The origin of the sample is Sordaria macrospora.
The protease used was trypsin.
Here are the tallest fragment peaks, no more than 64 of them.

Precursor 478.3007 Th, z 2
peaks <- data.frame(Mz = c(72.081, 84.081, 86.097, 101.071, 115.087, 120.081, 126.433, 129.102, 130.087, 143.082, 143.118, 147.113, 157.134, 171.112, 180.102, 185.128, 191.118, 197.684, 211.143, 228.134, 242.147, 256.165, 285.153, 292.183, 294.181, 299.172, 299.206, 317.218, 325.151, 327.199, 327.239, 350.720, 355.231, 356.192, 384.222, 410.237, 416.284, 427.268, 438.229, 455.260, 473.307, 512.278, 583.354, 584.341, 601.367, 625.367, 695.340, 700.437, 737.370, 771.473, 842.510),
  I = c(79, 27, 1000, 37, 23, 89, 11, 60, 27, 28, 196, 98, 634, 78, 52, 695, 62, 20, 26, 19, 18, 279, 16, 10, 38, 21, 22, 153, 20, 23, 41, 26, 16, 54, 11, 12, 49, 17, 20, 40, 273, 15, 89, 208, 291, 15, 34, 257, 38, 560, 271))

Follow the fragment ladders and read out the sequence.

The precursor m/z of 478.3007 at charge 2+ translates to a neutral mass of 954.587 Da.

For the y series, read from the C-terminus and start from water plus a proton (19.018):
y1 147.113: +128.095 = K
y3 317.218: +170.105 = a gap consistent with A + V, or G + L/I
y4 416.284: +99.066 = V
y5 473.307: +57.023 = G
y6 601.367: +128.060 = Q
y7 700.437: +99.070 = V
y8 771.473: +71.036 = A
y9 842.510: +71.037 = A
Remaining mass between the last y ion and MH+: 113.08 = L/I

b ladder, starting at 1.007 for a proton, read from the N-terminus:
b2 185.128: +184.121 = a gap consistent with A + L/I
b3 256.165: +71.037 = A
b4 355.231: +99.066 = V

That gives LAAVQGV[170.105]K; these steps do not settle the rest. I and L are not distinguished.

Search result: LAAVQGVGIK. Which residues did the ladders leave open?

170.105 = GI (calculated 170.106)
Whole peptide: calculated 954.586 Da, measured 954.587.

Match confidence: almost certain, 99%
Marked peaks:
- imm(L/I), 86.097
- b2, 185.128
- a2, 157.134
- y8, 771.473
- y6, 601.367
- b3, 256.165
- y5, 473.307
- y9, 842.510
- y7, 700.437
- y6-NH3, 584.341
- int(AV-CO), 143.118
- y3, 317.218
- y1, 147.113
- imm(V), 72.081
- int(AV), 171.112
- y1-H2O, 129.102
- int(AVQG), 356.192
- y4, 416.284
- a4, 327.239
- imm(Q), 101.071
- int(AA), 143.082
- y1-NH3, 130.087
- imm(K-NH3), 84.081
- y7(2+), 350.720
- int(AA-CO), 115.087
- int(GVGI), 327.199
- y3-H2O, 299.206
- int(AVQ), 299.172
- int(VQ), 228.134
- int(AAV), 242.147
- b4, 355.231
- int(VQGV), 384.222